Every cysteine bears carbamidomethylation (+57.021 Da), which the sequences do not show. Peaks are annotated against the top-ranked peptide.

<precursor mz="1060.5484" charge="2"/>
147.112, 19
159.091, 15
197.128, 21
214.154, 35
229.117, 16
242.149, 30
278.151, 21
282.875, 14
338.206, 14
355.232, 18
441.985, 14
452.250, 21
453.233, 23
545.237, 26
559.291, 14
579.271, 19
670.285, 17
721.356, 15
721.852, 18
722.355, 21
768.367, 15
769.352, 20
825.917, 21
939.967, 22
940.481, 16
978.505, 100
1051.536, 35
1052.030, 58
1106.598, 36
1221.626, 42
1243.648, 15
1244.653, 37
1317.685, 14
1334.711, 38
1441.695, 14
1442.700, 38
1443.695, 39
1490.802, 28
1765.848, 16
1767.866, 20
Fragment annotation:
- 147.112: y1
- 278.151: y2
- 978.505: y8
- 1106.598: y9
- 1221.626: y10
- 1334.711: y11
- 1490.802: y13
- 825.917: y14 2+
- 1765.848: y15
- 939.967: y16 2+
- 242.149: b2
- 355.232: b3
- 1317.685: y11-NH3
- 338.206: b3-NH3
- 452.250: b4-H2O
- 453.233: b4-NH3
- 670.285: b6-NH3
- 768.367: b7-H2O
- 769.352: b7-NH3
- 214.154: a2
- 1051.536: precursor-H2O 2+
- 1052.030: precursor-NH3 2+
- 229.117: internal-LD
Best candidate: QLLDCGVLDKPTFNQLMK [very strong]
Theoretical neutral mass: 2119.0806 Da
Precursor mass error: +0.8 ppm
Share of listed intensity explained: 65%
Bond coverage: 10 of 17
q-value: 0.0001
Protein's organism: Sparus aurata
Precursor neutral mass: 2119.082 Da
Residues the ladder does not order: Q1-L2, G6-V7, P11-L16

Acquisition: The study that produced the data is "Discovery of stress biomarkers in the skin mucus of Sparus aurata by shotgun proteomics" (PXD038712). Source organism: Sparus aurata. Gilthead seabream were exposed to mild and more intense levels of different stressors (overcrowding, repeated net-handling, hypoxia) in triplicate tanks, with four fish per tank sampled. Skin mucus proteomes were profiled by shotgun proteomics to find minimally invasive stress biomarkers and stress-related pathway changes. Experimental condition: material: skin mucus; treatment: hypoxia. Proteolytic enzyme: trypsin. The mass spectrometer was Q Exactive.